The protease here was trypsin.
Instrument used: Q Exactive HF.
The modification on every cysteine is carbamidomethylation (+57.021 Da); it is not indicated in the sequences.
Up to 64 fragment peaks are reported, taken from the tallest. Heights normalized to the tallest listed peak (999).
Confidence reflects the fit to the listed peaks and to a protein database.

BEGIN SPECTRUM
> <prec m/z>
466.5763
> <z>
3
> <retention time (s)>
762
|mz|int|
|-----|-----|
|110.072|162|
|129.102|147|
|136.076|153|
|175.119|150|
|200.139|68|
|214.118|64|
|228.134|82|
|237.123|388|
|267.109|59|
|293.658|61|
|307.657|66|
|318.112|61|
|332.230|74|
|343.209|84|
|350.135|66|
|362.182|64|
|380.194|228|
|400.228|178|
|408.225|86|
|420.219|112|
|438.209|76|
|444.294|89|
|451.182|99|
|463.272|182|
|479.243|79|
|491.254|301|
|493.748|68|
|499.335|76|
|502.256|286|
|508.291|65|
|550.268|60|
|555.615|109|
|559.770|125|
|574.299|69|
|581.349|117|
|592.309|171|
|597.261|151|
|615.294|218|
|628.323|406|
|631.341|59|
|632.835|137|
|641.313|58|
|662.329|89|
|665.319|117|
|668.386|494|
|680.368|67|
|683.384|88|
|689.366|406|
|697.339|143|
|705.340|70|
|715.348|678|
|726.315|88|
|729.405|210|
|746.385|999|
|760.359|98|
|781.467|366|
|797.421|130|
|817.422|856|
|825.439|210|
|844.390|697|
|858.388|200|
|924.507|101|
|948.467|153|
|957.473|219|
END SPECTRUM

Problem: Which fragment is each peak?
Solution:
| m/z | ion |
|---|---|
| 175.119 | y1 |
| 420.219 | y4 |
| 491.254 | y5 |
| 715.348 | y7 |
| 844.390 | y8 |
| 957.473 | y9 |
| 479.243 | y9 2+ |
| 214.118 | b2 |
| 697.339 | y7-H2O |
| 641.313 | y12-NH3 2+ |
| 110.072 | imm H |

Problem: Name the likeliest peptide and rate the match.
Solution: VNLNLESHASSAR (prob. 0.99)
Probably co-isolated: TYADMAGPEMGKK/3 at m/z 466.89, with y3 332.230, b4 451.182, y4 463.272, y5 592.309, y6 689.366, y7 746.385, y8 817.422, y9 948.467